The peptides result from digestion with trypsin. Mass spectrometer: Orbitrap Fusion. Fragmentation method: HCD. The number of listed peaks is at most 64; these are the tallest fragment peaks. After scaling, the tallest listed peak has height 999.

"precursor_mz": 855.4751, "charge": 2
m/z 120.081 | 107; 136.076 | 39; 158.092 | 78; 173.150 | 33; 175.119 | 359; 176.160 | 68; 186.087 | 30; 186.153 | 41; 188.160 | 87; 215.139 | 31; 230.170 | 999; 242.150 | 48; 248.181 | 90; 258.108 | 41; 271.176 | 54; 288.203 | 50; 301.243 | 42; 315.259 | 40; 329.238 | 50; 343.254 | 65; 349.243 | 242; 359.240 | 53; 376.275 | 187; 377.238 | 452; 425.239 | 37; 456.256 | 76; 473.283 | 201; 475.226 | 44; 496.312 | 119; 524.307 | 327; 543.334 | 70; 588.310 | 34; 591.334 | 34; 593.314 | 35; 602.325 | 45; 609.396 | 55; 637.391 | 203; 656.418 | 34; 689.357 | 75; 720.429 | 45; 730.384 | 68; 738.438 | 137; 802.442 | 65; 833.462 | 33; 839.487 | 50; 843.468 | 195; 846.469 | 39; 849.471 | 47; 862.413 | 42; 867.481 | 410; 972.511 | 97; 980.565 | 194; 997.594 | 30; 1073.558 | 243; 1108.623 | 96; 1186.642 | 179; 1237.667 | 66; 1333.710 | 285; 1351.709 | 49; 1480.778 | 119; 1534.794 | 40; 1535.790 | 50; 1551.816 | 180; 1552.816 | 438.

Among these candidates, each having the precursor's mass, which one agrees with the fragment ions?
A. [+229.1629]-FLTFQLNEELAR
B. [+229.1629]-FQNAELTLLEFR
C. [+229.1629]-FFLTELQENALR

C, sequence [+229.1629]-FFLTELQENALR. Matches among the b and y ions: 7 for A, 3 for B and 20 for C.

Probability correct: 0.99
Ions assigned:
175.119,y1
288.203,y2
359.240,y3
473.283,y4
602.325,y5
730.384,y6
843.468,y7
972.511,y8
1073.558,y9
1186.642,y10
1333.710,y11
377.238,b1
524.307,b2
637.391,b3
738.438,b4
867.481,b5
980.565,b6
1108.623,b7
1237.667,b8
1351.709,b9
158.092,y1-NH3
271.176,y2-NH3
456.256,y4-NH3
720.429,b4-H2O
849.471,b5-H2O
349.243,a1
496.312,a2
609.396,a3
839.487,a5
846.469,precursor-H2O++
186.087,int NA
215.139,int LT
242.150,int LQ
258.108,int QE
120.081,Imm-F
230.170,whole tag